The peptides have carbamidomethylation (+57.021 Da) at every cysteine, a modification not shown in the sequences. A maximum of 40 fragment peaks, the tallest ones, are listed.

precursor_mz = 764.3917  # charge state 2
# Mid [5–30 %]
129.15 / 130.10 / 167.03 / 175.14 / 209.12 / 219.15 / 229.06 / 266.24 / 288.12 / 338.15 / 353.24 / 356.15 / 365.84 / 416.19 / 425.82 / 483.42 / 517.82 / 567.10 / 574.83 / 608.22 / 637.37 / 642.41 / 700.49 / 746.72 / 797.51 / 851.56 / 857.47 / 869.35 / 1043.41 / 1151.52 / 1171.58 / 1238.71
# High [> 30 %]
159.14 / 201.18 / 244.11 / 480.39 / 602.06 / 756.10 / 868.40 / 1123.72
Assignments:
- 201.18: y(2)-H2O
- 219.15: y(2)
- 483.42: b(10)^2
- 700.49: y(15)^2
- 797.51: b(8)
- 851.56: b(9)-NH3
- 868.40: b(9)
- 869.35: b(9) M+1
- 1151.52: b(12)
- 1238.71: b(13)
Proposed peptide: QVARPSASAPSVSAEA (confidence 90%)
Modifications: none; Matched intensity: 31%; Cleavages seen: 7 of 15; From protein: Ribosomal RNA small subunit methyltransferase A (ksgA, A0R3D9); Location: 282-297; Organism: Mycolicibacterium smegmatis; Measured neutral mass: 1526.769 Da; Residues whose order the peaks leave open: V2-S8, S11-V12, E15-A16

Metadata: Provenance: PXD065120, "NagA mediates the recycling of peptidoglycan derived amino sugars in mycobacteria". Source species: Mycolicibacterium smegmatis. The sample: material: whole cells; medium: Middlebrook 7H9; time: mid-exponential phase (OD600 0.8); genotype: wild type. Proteolysis: trypsin. Instrument of acquisition: Orbitrap Fusion. Fragment tolerance: 0.5 m/z.